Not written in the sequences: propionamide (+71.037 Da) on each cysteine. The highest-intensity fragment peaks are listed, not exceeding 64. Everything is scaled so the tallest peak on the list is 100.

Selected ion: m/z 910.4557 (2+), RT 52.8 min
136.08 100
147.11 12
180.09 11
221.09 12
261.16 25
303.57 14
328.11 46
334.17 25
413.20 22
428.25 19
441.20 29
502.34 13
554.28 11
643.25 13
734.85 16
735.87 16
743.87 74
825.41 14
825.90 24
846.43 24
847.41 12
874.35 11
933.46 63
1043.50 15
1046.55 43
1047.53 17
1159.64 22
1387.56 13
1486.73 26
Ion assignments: 147.11: y1; 261.16: y2; 502.34: y4; 846.43: y7; 933.46: y8; 1046.55: y9; 1159.64: y10; 1486.73: y13; 743.87: y13 2+; 825.41: y14 2+; 334.17: b3; 221.09: GY internal; 328.11: PDD internal; 428.25: IISN internal; 441.20: PDDI internal; 554.28: PDDII internal; 136.08: imm(Y)
Proposed peptides:
- IGYPDDIISNDDKLNK [99%]
Molecular formula: C79H126N20O29; Calculated mass: 1818.9000 Da; Error: -1.7 ppm; Intensity explained: 75%; Backbone bonds with an ion: 9 of 15; Source protein: Neprilysin (MME, E1BPL8); Species: Bos taurus; Residues whose order the peaks leave open: I1-G2, P4-D6, N10-D12, K13-L14

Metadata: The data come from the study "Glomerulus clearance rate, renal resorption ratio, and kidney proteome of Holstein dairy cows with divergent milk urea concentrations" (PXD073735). Sample: Bos taurus. Sample conditions: strain: German Holstein; material: kidney cortex and medulla; medium: total mixed ration, 15% crude protein. Proteolytic enzyme: trypsin. Measurements were performed with Q Exactive HF as the instrument.